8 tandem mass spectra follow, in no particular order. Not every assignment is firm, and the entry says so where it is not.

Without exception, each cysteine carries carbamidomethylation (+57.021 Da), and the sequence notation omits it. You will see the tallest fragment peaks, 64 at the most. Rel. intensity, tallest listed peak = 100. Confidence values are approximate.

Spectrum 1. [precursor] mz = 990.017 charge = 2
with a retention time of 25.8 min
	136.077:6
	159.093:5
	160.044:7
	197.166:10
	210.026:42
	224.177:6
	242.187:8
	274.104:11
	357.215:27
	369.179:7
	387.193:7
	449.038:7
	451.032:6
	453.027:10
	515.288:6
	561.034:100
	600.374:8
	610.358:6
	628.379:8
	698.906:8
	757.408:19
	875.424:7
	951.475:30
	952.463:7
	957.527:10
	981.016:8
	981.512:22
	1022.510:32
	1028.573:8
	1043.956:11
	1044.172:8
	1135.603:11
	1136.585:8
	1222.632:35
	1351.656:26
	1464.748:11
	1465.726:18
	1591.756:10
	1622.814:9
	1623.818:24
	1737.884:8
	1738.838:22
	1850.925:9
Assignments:
951.475 y8
1022.510 y9 +A
1135.603 y10 +L
1222.632 y11 +S
1351.656 y12 +E
1464.748 y13 +L
1622.814 y15 +GT
1850.925 y17 +LD
242.187 b2 +KL
357.215 b3 +D
515.288 b5 +GT
628.379 b6 +L
757.408 b7 +E
957.527 b9 +SL
1028.573 b10 +A
224.177 b2-H2O
610.358 b6-H2O
600.374 a6
981.016 precursor-H2O²⁺
981.512 precursor-NH3²⁺
274.104 internal-DGT
136.077 immonium Y
159.093 immonium W
Call: KLDGTLESLAKNS(-h2o)WSGYK 0.45; else KLDGTLESLAKNSWS(-h2o)GYK 0.40; else anything else 0.15

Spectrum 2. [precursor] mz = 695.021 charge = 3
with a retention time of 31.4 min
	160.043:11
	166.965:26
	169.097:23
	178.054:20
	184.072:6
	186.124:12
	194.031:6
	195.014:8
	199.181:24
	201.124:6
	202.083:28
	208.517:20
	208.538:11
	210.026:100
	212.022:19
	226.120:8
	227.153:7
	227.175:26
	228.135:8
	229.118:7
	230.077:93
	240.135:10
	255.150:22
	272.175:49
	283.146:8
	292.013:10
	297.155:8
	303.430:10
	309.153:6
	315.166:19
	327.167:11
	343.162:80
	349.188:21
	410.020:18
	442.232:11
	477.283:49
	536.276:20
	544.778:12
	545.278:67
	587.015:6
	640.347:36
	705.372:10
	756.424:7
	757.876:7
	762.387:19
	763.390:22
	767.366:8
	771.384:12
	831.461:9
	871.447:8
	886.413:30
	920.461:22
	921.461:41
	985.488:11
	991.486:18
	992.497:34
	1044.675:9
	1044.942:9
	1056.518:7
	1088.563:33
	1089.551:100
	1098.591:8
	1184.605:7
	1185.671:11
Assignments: none made
Call: unknown

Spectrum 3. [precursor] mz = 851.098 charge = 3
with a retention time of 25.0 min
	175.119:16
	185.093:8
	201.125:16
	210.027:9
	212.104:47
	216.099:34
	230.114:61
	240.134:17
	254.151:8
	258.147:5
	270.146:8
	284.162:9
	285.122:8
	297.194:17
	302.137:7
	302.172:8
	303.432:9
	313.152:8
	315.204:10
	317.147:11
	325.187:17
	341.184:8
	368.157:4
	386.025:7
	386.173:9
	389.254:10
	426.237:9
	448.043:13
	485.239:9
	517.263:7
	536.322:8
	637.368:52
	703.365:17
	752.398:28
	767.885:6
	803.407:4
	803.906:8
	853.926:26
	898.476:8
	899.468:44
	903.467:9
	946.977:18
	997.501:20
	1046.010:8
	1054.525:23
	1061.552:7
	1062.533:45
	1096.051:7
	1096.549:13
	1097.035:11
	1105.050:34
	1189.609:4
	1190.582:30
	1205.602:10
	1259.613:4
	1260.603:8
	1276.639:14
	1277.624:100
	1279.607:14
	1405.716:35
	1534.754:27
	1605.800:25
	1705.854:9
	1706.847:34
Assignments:
175.119 y1 +R
389.254 y3 +TL
536.322 y4 +F
637.368 y5 +T
752.398 y6 +N(deam)
899.468 y7 +F
1062.533 y8 +Y
1190.582 y9 +Q
1277.624 y10 +S
1405.716 y11 +K
703.365 y11²⁺
1534.754 y12 +E
767.885 y12²⁺
1605.800 y13 +A
803.407 y13²⁺
1706.847 y14 +T
853.926 y14²⁺
903.467 y15²⁺ +V
946.977 y16²⁺ +S
997.501 y17²⁺ +T
1054.525 y18²⁺ +N
1105.050 y19²⁺ +T
230.114 b3 +AAS
1259.613 y10-H2O
1260.603 y10-NH3
1046.010 y18-NH3²⁺
1096.051 y19-H2O²⁺
212.104 b3-H2O
325.187 b4-H2O
426.237 b5-H2O
201.125 internal-SL
216.099 internal-TN
240.134 internal-EK-H2O
258.147 internal-EK
284.162 internal-SLT-H2O
302.137 internal-TAE
302.172 internal-SLT
317.147 internal-TNT
803.906 y13²⁺ M+1
1096.549 y19-H2O²⁺ M+1
Call: AASLTNTSVTAEKSQYFN(deam)TFTLR 0.99
Mods: deamidation on N18 | Calculated mass: 2550.2602 Da

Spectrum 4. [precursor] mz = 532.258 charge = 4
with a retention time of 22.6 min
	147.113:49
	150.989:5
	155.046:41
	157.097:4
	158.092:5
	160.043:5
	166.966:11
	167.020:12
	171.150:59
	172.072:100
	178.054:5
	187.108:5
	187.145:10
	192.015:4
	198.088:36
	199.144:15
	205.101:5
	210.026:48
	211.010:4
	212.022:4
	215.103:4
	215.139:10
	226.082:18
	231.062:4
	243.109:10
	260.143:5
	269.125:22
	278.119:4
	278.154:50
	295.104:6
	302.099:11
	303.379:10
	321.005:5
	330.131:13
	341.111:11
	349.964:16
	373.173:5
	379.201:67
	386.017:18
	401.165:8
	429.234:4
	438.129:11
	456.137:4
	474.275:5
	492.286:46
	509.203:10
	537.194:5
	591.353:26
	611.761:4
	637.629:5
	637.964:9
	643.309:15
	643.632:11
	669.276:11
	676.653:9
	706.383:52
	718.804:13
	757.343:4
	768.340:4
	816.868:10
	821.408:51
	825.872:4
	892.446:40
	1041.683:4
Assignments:
147.113 y1 +K
278.154 y2 +M
379.201 y3 +T
492.286 y4 +L
591.353 y5 +V
706.383 y6 +D
821.408 y7 +D
892.446 y8 +A
757.343 y14²⁺
199.144 b2 +VV
768.340 b15²⁺
260.143 y2-H2O
474.275 y4-H2O
171.150 a2
157.097 internal-VG
172.072 internal-GN
187.108 internal-DV-CO
187.145 internal-LT-CO
215.103 internal-DV
215.139 internal-LT
231.062 internal-DD
243.109 internal-GNA
302.099 internal-ADD
330.131 internal-DDV
401.165 internal-ADDV
429.234 internal-DVLT
438.129 internal-E(ca)VGN
Call: VVGNDKALEVGNADDVLTMK with a calcium ion in place of two protons (+37.947 Da); the site is not settled 0.90

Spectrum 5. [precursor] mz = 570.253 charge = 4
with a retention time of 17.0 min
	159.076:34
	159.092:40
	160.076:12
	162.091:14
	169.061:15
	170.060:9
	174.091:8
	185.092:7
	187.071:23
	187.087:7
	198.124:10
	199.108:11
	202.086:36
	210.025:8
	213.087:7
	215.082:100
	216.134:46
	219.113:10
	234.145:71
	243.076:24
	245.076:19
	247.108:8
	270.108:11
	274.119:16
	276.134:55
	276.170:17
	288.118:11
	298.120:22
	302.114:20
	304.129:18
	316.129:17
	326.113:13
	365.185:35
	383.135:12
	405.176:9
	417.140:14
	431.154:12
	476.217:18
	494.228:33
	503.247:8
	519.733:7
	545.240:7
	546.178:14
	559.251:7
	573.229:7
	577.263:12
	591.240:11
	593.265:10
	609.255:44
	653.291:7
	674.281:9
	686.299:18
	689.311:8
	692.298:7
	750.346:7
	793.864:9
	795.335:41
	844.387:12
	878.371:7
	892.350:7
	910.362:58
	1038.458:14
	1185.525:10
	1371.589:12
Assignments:
234.145 y2 +SK
365.185 y3 +M
494.228 y4 +E
609.255 y5 +D
795.335 y6 +W
910.362 y7 +D
1038.458 y8 +K
519.733 y8²⁺
1185.525 y9 +F
593.265 y9²⁺
1371.589 y11 +GE
686.299 y11²⁺
750.346 y12²⁺ +K
793.864 y13²⁺ +S
844.387 y14²⁺ +T
159.076 b2 +GT
405.176 b4 +YT(-h2o)
591.240 b6 +GE
216.134 y2-H2O
174.091 y3-H2O²⁺
476.217 y4-H2O
892.350 y7-H2O
304.129 b3-H2O
573.229 b6-H2O
674.281 b7-H2O
169.061 internal-GE-H2O
187.071 internal-GE
219.113 internal-YT(-h2o)-CO
245.076 internal-DE
247.108 internal-YT(-h2o)
270.108 internal-T(-h2o)GE
274.119 internal-DW-CO
276.170 internal-FK
288.118 internal-GET
302.114 internal-DW
417.140 internal-DWD
431.154 internal-WDE
545.240 internal-KDWD
159.092 immonium W
Call: GTYT(-h2o)GETSKGEFKDWDEMSK 0.50; else GTYTGE(-h2o)TSKGEFKDWDEMSK 0.30; else anything else 0.20

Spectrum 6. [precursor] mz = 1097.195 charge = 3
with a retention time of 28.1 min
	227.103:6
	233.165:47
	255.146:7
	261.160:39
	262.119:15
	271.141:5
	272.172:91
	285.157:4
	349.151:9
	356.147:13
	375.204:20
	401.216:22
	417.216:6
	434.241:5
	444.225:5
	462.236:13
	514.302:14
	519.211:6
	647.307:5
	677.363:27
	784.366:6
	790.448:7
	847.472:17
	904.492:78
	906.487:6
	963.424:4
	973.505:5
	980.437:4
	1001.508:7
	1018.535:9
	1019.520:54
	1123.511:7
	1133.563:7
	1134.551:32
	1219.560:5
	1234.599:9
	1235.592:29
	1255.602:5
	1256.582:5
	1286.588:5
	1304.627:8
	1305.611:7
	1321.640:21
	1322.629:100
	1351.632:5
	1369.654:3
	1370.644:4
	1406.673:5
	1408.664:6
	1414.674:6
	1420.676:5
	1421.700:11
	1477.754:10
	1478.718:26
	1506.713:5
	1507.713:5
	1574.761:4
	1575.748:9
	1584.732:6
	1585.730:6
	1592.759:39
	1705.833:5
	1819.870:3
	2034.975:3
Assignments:
272.172 y2 +PR
401.216 y3 +E
514.302 y4 +I
677.363 y5 +Y
790.448 y6 +L
847.472 y7 +G
904.492 y8 +G
1019.520 y9 +N(deam)
1134.551 y10 +D
1235.592 y11 +T
1322.629 y12 +S
1421.700 y13 +V
1478.718 y14 +G
1592.759 y15 +N
1705.833 y16 +I
1819.870 y17 +N
2034.975 y19 +NT
1414.674 y25²⁺
261.160 b2 +IF
375.204 b3 +N
462.236 b4 +S
980.437 b8
1255.602 b10 +KF
1369.654 b11 +N
1584.732 b13 +TN
255.146 y2-NH3
1001.508 y9-H2O
1304.627 y12-H2O
1305.611 y12-NH3
1574.761 y15-H2O
1506.713 y27-NH3²⁺
444.225 b4-H2O
1351.632 b11-H2O
784.366 b13-NH3²⁺
233.165 a2
434.241 a4
227.103 internal-PE
262.119 internal-FN
271.141 internal-NGV
285.157 internal-ING
349.151 internal-FNS
356.147 internal-PEE
519.211 internal-PEEY
647.307 internal-PEEYK
1585.730 b13 M+1
Call: IFNSPEEYKFNTNINGVSTDN(deam)GGLYIEPR 0.98
Mods: deamidation on N21 | Calculated mass: 3288.5575 Da

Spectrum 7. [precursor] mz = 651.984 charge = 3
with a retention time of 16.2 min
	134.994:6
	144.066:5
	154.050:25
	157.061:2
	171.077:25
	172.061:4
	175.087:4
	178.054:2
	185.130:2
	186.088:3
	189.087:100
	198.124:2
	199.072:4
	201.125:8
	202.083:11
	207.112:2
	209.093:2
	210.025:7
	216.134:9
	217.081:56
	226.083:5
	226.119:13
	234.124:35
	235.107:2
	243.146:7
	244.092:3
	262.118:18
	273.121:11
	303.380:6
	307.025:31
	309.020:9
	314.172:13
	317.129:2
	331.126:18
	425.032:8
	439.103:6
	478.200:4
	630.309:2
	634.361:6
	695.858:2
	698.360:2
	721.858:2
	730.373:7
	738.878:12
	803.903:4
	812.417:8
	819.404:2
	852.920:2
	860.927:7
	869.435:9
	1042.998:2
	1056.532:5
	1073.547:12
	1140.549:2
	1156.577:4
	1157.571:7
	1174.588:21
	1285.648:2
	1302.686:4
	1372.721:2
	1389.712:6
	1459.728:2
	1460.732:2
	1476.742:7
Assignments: none made
Call: no confident match

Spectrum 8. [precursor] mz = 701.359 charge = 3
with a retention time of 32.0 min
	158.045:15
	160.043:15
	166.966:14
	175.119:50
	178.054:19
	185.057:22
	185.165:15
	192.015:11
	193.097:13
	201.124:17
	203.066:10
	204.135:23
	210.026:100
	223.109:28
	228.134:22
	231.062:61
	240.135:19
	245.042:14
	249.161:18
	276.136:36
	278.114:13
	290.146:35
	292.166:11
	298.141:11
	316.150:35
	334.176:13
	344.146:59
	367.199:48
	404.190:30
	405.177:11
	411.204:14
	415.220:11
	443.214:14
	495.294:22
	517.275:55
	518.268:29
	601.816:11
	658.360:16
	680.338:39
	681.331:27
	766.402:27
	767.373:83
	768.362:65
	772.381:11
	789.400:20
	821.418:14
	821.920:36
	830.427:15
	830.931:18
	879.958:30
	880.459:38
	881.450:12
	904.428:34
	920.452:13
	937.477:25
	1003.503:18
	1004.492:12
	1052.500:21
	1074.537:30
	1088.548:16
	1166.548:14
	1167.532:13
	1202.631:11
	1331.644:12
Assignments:
204.135 y2 +GK
367.199 y3 +Y
495.294 y4 +K
658.360 y5 +Y
789.400 y6 +M
904.428 y7 +D
1003.503 y8 +V
1074.537 y9 +A
1202.631 y10 +K
601.816 y10²⁺
766.402 y13²⁺ +SLE
830.427 y14²⁺ +Q
879.958 y15²⁺ +V
231.062 b2 +N(deam)D
344.146 b3 +I
443.214 b4 +V
772.381 y6-NH3
821.418 y14-H2O²⁺
821.920 y14-NH3²⁺
203.066 a2
316.150 a3
415.220 a4
830.931 y14²⁺ M+1
880.459 y15²⁺ M+1
Call: N(deam)DIVQSLEKAVDMYKYGK 0.95
Mods: deamidation on N1 | Calculated mass: 2101.0402 Da

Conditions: Enzyme: trypsin. Spectra were acquired by HCD fragmentation; the instrument was Q Exactive HF.